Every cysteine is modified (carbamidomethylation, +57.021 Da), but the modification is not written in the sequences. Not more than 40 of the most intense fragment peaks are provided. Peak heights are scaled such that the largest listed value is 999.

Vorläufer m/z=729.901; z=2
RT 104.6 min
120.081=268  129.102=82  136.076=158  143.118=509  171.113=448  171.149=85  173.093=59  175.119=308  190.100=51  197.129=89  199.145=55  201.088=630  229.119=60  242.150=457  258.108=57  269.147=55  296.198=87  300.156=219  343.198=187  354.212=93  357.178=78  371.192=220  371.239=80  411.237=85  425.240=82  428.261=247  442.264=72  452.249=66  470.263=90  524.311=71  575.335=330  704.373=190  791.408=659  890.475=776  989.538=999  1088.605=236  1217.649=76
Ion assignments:
175.119: y1
371.239: y3
428.261: y4
575.335: y5
704.373: y6
791.408: y7
890.475: y8
989.538: y9
1088.605: y10
1217.649: y11
171.113: b2
242.150: b3
371.192: b4
470.263: b5
354.212: y3-NH3
411.237: y4-NH3
452.249: b5-H2O
143.118: a2
343.198: a4
442.264: a5
171.149: int. VV-CO
173.093: int. AE-CO
197.129: int. PV
199.145: int. VV
201.088: int. AE
229.119: int. EV
300.156: int. AEV
120.081: imm(F)
Putative peptide: GLAEVVVSEFGPVR, probability 0.99
Theoretical neutral mass: 1457.7878 Da; Matched intensity: 91%; Residues whose order the peaks leave open: G1-L2, P12-V13

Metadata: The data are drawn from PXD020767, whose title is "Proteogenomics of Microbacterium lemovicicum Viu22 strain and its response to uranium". The sample derives from Microbacterium sp. LEw-1055. Recorded for this sample: strain: Viu22. The sample was digested using trypsin. Mass spectrometer used: Q Exactive HF.